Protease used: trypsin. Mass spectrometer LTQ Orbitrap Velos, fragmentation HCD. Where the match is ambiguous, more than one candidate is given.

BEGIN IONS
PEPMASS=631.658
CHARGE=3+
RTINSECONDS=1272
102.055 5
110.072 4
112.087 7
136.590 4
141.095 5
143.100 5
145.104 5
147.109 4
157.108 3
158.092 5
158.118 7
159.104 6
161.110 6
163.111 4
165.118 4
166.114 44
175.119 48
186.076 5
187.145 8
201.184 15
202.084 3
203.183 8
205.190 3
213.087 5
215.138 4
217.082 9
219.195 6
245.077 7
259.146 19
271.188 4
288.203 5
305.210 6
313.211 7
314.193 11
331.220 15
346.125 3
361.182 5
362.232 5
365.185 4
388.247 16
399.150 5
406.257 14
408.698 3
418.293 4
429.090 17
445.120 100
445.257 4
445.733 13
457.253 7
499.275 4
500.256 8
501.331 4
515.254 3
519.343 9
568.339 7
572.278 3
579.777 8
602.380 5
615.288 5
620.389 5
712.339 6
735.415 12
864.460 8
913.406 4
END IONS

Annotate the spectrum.
y1 at 175.119, y2 at 331.220, y2++ at 166.114, y4++ at 259.146, y6++ at 365.185, y7++ at 408.698, y9++ at 515.254, y10++ at 579.777, b1 at 406.257, b2 at 519.343, b3 at 620.389, b4 at 735.415, b5 at 864.460, y1-H2O at 157.108, y1-NH3 at 158.092, y2-H2O at 313.211, y2-NH3 at 314.193, y4-H2O at 499.275, y4-NH3 at 500.256, y5-NH3 at 615.288, y6-NH3 at 712.339, y8-NH3 at 913.406, b2-H2O at 501.331, b3-H2O at 602.380, int(LT-CO) at 187.145, int(NS) at 202.084, int(PD) at 213.087, int(LT) at 215.138, int(TD) at 217.082, int(DE) at 245.077, int(TDE) at 346.125, int(PDAD) at 399.150, imm E at 102.055, imm R-NH3 at 112.087, tag ion at 305.210

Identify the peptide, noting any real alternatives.
#1 (itraq8)-TLTDEVNSPDADRR, probability 0.99

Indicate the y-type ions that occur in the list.
y1, y2, y4, y6, y7, y9 and y10.

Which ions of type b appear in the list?
b1, b2, b3, b4 and b5.

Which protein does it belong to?
SWI/SNF related, matrix associated, actin dependent regulator of chromatin, subfamily c, member 2 (Smarcc2, D4A510, Rattus norvegicus), residues 276 to 289; it is shared, with other genes numbering 1.

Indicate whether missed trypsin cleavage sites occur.
The chain stayed uncut after R13, which makes 1.